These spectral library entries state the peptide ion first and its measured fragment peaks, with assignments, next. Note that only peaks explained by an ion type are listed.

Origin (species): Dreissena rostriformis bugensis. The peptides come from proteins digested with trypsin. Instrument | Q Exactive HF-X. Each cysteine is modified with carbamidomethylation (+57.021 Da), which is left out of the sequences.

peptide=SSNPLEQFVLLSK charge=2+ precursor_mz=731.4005
102.0553:37 [imm E], 120.0806:74 [imm F], 129.1023:100 [y1-H2O],
130.0858:27 [y1-NH3], 147.0764:12 [a2], 147.1128:50 [y1],
175.0706:17 [b2], 216.1354:10 [y2-H2O], 234.1450:69 [y2],
289.1163:12 [b3], 325.1868:13 [int(NPL)], 340.1855:24 [int(PLE)],
347.2284:31 [y3], 369.1371:10 [b4-NH3], 386.1647:16 [b4],
454.2305:10 [int(NPLE)], 460.3107:40 [y4], 468.2455:16 [int(PLEQ)],
559.3796:17 [y5], 587.3474:56 [y10++], 615.3099:27 [int(PLEQF)],
706.4507:32 [y6], 714.3820:25 [int(PLEQFV)], 817.4887:19 [y7-NH3],
834.5029:28 [y7], 945.5280:10 [y8-H2O], 963.5487:69 [y8],
1076.6262:17 [y9], 1173.6863:51 [y10]
Posterior probability: 99%

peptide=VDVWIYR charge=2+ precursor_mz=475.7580
136.0757:30 [imm Y], 158.0923:10 [y1-NH3], 159.0912:25 [imm W],
175.1189:49 [y1], 187.1076:48 [a2], 215.1025:48 [b2],
249.1588:6 [int(IY-CO)], 258.1592:6 [int(VW-CO)], 277.1532:7 [int(IY)],
286.1543:14 [int(VW)], 310.6608:6 [y4-NH3++], 321.1553:27 [y2-NH3],
338.1803:23 [y2], 401.1812:6 [int(DVW)], 434.2404:13 [y3-NH3],
451.2669:60 [y3], 514.2661:4 [int(DVWI)], 620.3185:5 [y4-NH3],
637.3445:100 [y4], 736.4137:67 [y5], 851.4396:60 [y6]
Posterior probability: 99%

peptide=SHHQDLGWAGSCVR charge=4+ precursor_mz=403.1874
101.0710:16 [imm Q], 110.0715:39 [imm H], 133.0427:11 [imm C(cam)],
158.0923:11 [y1-NH3], 159.0916:100 [imm W], 175.1190:70 [y1],
225.0991:27 [b2], 257.1596:9 [y2-NH3], 261.1280:8 [y4++],
274.1873:36 [y2], 280.6327:15 [y5-H2O++], 303.1242:40 [b5++],
344.1455:17 [b3-H2O], 362.1576:21 [b3], 381.1499:12 [int(HQD)],
388.1758:20 [b7++], 417.1918:14 [y3-NH3], 434.2180:59 [y3],
481.2167:13 [b8++], 494.2313:18 [int(HQDL)], 521.2490:56 [y4],
560.2623:26 [y5-H2O], 578.2712:72 [y5], 605.2397:24 [b5],
631.2960:23 [y6-H2O], 649.3106:9 [y6], 690.3315:9 [a6],
718.3251:10 [b6], 775.3463:30 [b7]
Posterior probability: 99%